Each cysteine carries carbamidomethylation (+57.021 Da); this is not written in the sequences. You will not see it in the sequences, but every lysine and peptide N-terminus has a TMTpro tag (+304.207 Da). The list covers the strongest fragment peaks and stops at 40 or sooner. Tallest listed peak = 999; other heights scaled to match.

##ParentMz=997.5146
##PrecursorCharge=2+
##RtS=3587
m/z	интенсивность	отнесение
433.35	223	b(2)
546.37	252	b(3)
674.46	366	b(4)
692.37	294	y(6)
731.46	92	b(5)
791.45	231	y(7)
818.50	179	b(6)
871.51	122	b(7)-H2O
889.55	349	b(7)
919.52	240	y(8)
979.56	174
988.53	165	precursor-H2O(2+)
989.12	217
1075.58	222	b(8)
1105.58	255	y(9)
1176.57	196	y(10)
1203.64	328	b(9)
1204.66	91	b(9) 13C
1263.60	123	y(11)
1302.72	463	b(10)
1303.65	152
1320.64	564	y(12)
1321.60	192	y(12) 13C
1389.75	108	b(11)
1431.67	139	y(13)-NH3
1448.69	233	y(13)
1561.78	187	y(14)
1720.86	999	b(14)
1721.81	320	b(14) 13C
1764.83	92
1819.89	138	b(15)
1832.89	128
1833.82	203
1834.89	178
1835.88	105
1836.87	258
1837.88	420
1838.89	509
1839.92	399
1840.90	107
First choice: GALQGSAWQVSSEDVR, probability 0.99
Modified residues: only the fixed ones
Explained intensity: 71%
Bonds covered: 12 of 15
Taxon: Homo sapiens
Observed mass: 1993.015 Da
Residues whose order the peaks leave open: G1-A2, S12-D14

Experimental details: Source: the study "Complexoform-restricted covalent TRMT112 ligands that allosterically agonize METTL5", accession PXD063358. The origin of the sample is Homo sapiens. Chemical proteomic (activity-based protein profiling) study of bicyclopyrrolidine acrylamide stereoprobes to find proteins they engage stereoselectively in human cancer cells, leading to a TRMT112 ligand that acts only in the METTL5 complex. These runs are fractions of one TMT multiplex from protein-directed ABPP in Ramos cells pretreated with non-alkyne competitors or DMSO and then with stereomatched alkyne probes. The sample: strain: Ramos; material: cells; extract: streptavidin enrichment of probe-labelled proteins (protein-directed ABPP); method: TMT multiplex, MS3, Orbitrap; multiplexed conditions: DMSO or competitors FWG-1A, FWG-1B, FWG-2A, FWG-2B (50 µM, 3 h) followed by alkyne probes FWG-3A, FWG-3B, FWG-4A, FWG-4B (10 µM, 1 h); fraction: 06. Peptides were produced with trypsin as the protease. How were the ions fragmented? By CID. Fragment masses are of low resolution, good to about 0.5 m/z.